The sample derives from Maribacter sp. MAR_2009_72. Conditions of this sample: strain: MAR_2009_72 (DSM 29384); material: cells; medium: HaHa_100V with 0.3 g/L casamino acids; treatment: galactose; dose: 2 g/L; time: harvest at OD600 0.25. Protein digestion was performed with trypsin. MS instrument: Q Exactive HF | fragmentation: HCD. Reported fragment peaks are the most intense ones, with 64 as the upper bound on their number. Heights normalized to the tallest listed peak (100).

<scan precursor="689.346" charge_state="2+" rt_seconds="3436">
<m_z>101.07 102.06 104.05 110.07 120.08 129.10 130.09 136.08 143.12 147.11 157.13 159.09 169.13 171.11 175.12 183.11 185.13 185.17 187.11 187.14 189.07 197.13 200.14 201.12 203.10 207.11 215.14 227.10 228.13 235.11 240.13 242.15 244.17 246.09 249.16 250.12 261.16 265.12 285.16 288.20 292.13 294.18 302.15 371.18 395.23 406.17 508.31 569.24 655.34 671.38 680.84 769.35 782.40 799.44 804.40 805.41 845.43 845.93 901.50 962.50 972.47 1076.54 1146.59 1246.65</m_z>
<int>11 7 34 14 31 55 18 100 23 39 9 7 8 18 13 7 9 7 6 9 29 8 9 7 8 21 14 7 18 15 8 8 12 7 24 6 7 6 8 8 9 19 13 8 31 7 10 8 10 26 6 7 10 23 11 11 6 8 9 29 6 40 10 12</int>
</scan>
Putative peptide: MGINYQYITFK
Chance of being right: 0.95
Modifications: none | Theoretical neutral mass: 1376.6799 Da | Measured neutral mass: 1376.677 Da | Residues the ladder does not order: none
Peak identities: 147.11 (y1 +K), 294.18 (y2 +F), 395.23 (y3 +T), 508.31 (y4 +I), 671.38 (y5 +Y), 799.44 (y6 +Q), 962.50 (y7 +Y), 1076.54 (y8 +N), 1246.65 (y10 +GI), 189.07 (b2 +MG), 302.15 (b3 +I), 129.10 (y1-H2O), 130.09 (y1-NH3), 782.40 (y6-NH3), 680.84 (prec-NH3²⁺), 143.12 (int. GI-CO), 171.11 (int. GI), 187.14 (int. IT-CO), 197.13 (int. IT-H2O), 200.14 (int. IN-CO), 215.14 (int. IT), 228.13 (int. IN), 285.16 (int. GIN), 292.13 (int. YQ), 406.17 (int. NYQ), 569.24 (int. NYQY), 101.07 (Q immonium), 104.05 (M immonium), 120.08 (F immonium), 136.08 (Y immonium)